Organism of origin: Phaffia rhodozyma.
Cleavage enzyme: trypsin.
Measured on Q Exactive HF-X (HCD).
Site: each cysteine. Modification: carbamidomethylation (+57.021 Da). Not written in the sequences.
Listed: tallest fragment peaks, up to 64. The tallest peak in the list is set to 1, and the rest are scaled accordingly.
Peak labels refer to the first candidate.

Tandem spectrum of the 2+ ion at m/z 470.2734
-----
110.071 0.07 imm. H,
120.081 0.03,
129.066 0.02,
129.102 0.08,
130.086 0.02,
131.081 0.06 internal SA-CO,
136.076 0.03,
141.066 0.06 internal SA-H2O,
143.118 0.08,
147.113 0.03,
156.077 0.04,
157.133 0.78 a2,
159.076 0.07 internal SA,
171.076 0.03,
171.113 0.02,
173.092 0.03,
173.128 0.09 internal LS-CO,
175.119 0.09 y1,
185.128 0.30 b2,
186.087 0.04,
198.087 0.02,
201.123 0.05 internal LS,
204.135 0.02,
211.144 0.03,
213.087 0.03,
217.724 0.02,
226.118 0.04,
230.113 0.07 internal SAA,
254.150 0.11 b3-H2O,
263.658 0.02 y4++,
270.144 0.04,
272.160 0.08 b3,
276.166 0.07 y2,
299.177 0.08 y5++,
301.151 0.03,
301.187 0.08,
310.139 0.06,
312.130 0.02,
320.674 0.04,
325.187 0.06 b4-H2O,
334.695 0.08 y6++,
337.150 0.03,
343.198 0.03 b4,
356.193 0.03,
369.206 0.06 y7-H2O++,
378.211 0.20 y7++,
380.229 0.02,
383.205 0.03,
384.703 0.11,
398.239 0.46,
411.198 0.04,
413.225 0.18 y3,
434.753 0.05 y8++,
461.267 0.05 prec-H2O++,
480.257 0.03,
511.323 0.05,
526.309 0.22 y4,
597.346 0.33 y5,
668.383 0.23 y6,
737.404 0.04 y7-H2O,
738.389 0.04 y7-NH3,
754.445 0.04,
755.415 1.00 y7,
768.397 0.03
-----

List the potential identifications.
ALSAALHTR [0.99]